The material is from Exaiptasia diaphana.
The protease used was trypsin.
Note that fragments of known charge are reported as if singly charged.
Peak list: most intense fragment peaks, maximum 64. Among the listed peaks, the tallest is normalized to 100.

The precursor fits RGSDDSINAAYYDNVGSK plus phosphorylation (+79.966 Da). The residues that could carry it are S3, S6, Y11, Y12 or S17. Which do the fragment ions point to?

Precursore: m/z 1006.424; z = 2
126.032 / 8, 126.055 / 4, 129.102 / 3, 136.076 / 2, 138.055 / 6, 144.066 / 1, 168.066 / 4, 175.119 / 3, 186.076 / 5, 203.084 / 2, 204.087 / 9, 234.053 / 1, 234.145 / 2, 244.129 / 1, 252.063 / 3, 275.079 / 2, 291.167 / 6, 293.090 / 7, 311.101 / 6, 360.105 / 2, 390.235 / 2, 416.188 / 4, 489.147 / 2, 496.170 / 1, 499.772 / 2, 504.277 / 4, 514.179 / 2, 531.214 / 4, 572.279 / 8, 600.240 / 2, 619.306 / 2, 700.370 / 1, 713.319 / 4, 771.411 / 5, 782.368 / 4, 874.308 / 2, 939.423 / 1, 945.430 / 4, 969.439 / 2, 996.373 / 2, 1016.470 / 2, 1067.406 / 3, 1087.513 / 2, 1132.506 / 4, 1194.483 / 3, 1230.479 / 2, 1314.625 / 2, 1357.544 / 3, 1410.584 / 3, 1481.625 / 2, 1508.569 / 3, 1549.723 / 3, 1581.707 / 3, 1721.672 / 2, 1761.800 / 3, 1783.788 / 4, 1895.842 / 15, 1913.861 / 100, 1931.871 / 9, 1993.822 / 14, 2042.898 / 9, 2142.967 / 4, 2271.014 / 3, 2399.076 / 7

The signal assigned to b4 at 416.188, b5 at 531.214 and y13 at 1481.625 is compatible with S6 and not with S3. There is a fit between y8 at 945.430, y9 at 1016.470 and b10 at 1067.406 and S6, and none between y8 at 945.430, y9 at 1016.470 and b10 at 1067.406 and Y11. Judged by y7 at 782.368, y8 at 945.430 and b10 at 1067.406, the fit is to S6 and not to Y12. The modification lies on S6, hence RGSDDS[Phospho]INAAYYDNVGSK.

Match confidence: very strong, 99%
Assigned peaks: 129.10 = y1-H2O | 136.08 = imm(Y) | 234.15 = y2 | 291.17 = y3 | 390.24 = y4 | 416.19 = b4 | 504.28 = y5 | 531.21 = b5 | 600.24 = b6-H3PO4 | 619.31 = y6 | 713.32 = b7-H3PO4 | 782.37 = y7 | 945.43 = y8 | 969.44 = b10-H3PO4 | 996.37 = b9 | 1016.47 = y9 | 1067.41 = b10 | 1087.51 = y10 | 1132.51 = b11-H3PO4 | 1230.48 = b11 | 1314.63 = y12 | 1410.58 = b13-H3PO4 | 1481.63 = y13 | 1508.57 = b13 | 1721.67 = b15